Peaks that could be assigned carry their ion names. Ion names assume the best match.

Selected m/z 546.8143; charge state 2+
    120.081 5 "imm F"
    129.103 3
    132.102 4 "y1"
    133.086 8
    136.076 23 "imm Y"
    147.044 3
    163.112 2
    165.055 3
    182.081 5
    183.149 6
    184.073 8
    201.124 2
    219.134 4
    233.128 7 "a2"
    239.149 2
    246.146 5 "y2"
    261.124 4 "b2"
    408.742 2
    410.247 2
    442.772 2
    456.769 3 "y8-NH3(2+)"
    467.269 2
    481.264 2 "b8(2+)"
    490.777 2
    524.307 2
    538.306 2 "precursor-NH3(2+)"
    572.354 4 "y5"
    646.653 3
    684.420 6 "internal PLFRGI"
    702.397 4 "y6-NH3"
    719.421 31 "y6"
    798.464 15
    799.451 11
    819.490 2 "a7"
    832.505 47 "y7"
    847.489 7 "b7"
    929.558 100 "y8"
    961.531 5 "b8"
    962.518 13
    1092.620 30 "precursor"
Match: YPLFRGINL - confident, 99%
Modifications: none; Elemental formula: C53H81N13O12; Error: +1.2 ppm; Matched intensity: 75%; Bonds covered: 6 of 8; From protein: Collagen alpha-1(V) chain (COL5A1, P20908); Protein positions: 152-160; Species: Homo sapiens; Stretches of unproven order: R5-I7

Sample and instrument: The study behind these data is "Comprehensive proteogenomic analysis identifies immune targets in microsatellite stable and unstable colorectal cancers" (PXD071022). Species of origin: Homo sapiens. Sample details: material: primary tumor tissue (colon); clinical group: colorectal adenocarcinoma; extract: HLA class I peptides (W6/32 immunoprecipitation). These are peptides measured without any protease digest. Run on Orbitrap Ascend.